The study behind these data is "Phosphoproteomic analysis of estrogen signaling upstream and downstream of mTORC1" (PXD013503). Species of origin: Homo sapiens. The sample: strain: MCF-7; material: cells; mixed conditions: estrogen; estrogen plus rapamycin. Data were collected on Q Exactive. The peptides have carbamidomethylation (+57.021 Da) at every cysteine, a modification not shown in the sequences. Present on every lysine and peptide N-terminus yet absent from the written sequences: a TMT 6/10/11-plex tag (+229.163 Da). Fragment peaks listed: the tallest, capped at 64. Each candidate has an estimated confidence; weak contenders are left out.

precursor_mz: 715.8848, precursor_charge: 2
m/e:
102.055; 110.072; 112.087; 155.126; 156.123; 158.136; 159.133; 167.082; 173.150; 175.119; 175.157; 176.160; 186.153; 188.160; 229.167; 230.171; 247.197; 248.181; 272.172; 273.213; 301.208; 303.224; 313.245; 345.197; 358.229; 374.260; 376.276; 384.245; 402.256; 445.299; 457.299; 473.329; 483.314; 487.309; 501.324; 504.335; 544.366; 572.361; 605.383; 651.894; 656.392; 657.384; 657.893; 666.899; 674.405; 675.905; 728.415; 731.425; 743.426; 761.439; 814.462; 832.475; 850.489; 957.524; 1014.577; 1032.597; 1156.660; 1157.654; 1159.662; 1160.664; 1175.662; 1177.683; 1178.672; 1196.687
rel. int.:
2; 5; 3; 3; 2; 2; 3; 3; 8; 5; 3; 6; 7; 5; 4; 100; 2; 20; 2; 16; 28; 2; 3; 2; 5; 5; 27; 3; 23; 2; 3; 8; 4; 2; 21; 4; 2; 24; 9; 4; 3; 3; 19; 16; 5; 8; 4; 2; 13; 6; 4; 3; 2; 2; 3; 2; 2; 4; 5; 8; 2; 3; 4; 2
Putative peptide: ATVASS[+79.9663]TQK
Conf.: 0.85
Lower-ranked matches: ATVAS[+79.9663]STQK [0.10]
Too few site-determining ions to place the modification firmly.
Share of listed intensity explained: 62%; Cleavages seen: 7 of 8; Species: Homo sapiens; Precursor neutral mass: 1429.755 Da; Order not shown by the fragments: S5-S6
Peaks accounted for, assuming the first:
230.171 intact tag
273.213 a1+
301.208 b1+
374.260 a2+
376.276 y1+
384.245 b2-H2O+
402.256 b2+
473.329 a3+
483.314 b3-H2O+
487.309 y2-NH3+
501.324 b3+
504.335 y2+
544.366 a4+
572.361 b4+
605.383 y3+
666.899 precursor-H3PO4++
674.405 y4-H3PO4+
728.415 b6-H3PO4+
761.439 y5-H3PO4+
832.475 y6-H3PO4+
957.524 b8-H3PO4+
1032.597 y8-H3PO4+